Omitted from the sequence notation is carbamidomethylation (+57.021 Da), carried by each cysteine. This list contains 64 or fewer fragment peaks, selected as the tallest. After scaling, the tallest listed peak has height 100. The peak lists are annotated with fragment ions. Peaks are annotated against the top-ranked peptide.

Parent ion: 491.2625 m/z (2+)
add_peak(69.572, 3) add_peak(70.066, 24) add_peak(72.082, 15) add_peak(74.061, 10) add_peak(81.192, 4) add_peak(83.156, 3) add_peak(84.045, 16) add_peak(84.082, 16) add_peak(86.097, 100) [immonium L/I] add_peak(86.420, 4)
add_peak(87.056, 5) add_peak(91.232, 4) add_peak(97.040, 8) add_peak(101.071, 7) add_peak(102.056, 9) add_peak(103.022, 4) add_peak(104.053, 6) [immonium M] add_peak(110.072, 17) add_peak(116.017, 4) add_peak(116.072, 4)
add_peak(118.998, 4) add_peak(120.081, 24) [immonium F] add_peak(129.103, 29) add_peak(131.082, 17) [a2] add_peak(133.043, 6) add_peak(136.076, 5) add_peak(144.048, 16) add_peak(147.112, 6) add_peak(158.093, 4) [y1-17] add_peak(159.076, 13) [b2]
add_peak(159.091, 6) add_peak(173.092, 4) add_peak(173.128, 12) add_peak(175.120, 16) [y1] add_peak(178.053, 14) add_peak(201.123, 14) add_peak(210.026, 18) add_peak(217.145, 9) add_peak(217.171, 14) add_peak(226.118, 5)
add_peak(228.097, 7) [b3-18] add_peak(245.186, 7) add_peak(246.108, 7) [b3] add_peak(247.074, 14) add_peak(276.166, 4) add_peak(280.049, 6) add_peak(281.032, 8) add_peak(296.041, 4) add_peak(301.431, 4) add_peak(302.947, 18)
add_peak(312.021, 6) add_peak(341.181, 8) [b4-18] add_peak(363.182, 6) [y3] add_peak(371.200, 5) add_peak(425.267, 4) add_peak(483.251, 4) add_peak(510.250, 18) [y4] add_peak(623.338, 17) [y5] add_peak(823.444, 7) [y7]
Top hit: SASLLFGMR
Probability: 99%
Modified residues: none
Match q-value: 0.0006
Neutral mass: 980.510 Da
Stretches of unproven order: S1-A2, G7-M8

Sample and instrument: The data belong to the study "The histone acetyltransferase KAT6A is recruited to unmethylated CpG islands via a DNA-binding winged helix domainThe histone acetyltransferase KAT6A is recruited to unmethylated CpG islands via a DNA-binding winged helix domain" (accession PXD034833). The biological source of the sample is Homo sapiens. Recorded for this sample: strain: HEK293; material: cells; extract: FLAG immunoprecipitation. For digestion, trypsin was used. Tandem mass spectra were obtained on Q Exactive HF by means of HCD fragmentation.